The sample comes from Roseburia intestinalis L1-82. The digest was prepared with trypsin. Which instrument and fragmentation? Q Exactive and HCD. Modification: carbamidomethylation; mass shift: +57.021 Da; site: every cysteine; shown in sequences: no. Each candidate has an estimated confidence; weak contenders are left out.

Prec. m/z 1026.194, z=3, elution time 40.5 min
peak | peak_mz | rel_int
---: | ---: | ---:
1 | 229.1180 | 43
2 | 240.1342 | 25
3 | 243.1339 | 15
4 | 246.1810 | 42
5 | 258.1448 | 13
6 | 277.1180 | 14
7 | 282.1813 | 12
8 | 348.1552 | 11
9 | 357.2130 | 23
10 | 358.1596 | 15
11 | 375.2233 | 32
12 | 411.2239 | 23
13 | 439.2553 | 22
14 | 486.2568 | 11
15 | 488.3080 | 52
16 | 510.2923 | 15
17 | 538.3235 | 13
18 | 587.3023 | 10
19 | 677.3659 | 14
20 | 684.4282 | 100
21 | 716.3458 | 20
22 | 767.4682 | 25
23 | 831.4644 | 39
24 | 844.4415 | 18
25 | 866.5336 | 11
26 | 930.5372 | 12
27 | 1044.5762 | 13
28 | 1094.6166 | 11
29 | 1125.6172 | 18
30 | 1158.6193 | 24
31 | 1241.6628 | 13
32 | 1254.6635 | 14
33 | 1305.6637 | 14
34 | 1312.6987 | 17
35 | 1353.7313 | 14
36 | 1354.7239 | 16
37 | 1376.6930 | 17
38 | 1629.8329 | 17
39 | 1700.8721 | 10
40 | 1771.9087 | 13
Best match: VEEKTEKPALEVFEAAM[Oxidation]NNVM[Oxidation]PVLEVK [99%]
Modifications: oxidation on M17 and oxidation on M21
Molecular formula: C135H222N32O45S2
Theoretical neutral mass: 3075.5508 Da
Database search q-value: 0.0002
Protein match: Small ribosomal subunit protein uS7 (rpsG, C7GG89)
Protein positions: 57-83
Species: Roseburia intestinalis
Measured neutral mass: 3075.560 Da
Annotated peaks:
229.12,b2
240.13,internal EK-H2O
243.13,internal LE
246.18,y2
258.14,internal EK
277.12,internal FE
282.18,internal PAL
348.16,internal FEA
357.21,y3-H2O
358.16,b3
375.22,y3
411.22,internal PALE
439.26,internal PVLE
486.26,b4
488.31,y4
510.29,internal PALEV
538.32,internal PVLEV
587.30,b5
677.37,b12²⁺
684.43,y6
716.35,b6
767.47,y7-CH4SO
831.46,y7
844.44,b7
866.53,y8-CH4SO
930.54,y8
1044.58,y9
1094.62,y10-CH4SO
1125.62,b10
1158.62,y10
1241.66,y11-CH4SO
1254.66,b11
1305.66,y11
1312.70,y12-CH4SO
1353.73,b12
1354.72,b12 iso1
1376.69,y12
1629.83,b14
1700.87,b15
1771.91,b16